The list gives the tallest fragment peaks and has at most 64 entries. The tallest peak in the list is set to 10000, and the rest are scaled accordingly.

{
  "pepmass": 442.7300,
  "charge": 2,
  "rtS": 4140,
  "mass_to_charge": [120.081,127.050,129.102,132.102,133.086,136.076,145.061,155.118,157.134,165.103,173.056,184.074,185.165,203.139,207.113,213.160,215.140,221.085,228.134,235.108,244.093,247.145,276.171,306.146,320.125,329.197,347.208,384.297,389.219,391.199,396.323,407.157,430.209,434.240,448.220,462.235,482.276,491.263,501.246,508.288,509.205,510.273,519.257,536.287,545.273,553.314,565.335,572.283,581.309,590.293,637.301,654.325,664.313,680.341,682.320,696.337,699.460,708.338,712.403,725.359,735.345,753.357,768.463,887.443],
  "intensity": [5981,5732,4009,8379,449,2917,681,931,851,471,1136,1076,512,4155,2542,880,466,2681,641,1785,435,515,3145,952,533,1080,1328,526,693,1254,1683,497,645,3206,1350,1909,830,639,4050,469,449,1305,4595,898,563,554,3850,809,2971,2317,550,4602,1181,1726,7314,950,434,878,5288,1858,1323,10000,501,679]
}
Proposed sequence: GDFKAYAL, 99%
Modified residues: none | Precursor mass error: +1.7 ppm | Bonds covered: 6 of 7 | Neutral mass: 883.445 Da
Marked peaks: immonium F = 120.081, y1 = 132.102, immonium Y = 136.076, a2 = 145.061, b2 = 173.056, y2 = 203.139, internal AY-CO = 207.113, internal AY = 235.108, internal FK = 276.171, internal AYA = 306.146, b3 = 320.125, internal FKA = 347.208, internal DFK = 391.199, b4-H2O = 430.209, internal KAYA = 434.240, b4 = 448.220, internal DFKA = 462.235, a5 = 491.263, b5-H2O = 501.246, internal FKAY = 510.273, b5 = 519.257, y5 = 565.335, a6 = 654.325, b6-H2O = 664.313, b6 = 682.320, y6 = 712.403, a7 = 725.359, b7-H2O = 735.345, b7 = 753.357

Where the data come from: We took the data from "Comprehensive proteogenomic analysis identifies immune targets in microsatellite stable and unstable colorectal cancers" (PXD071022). In terms of species, the sample is from Homo sapiens. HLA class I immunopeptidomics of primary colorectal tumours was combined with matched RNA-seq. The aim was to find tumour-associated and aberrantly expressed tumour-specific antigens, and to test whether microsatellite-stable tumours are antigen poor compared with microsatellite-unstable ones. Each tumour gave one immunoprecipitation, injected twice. The sample: material: primary tumor tissue (colon); clinical group: colorectal adenocarcinoma; extract: HLA class I peptides (W6/32 immunoprecipitation). Protease treatment was omitted before the peptides were measured. Data were collected on Orbitrap Ascend.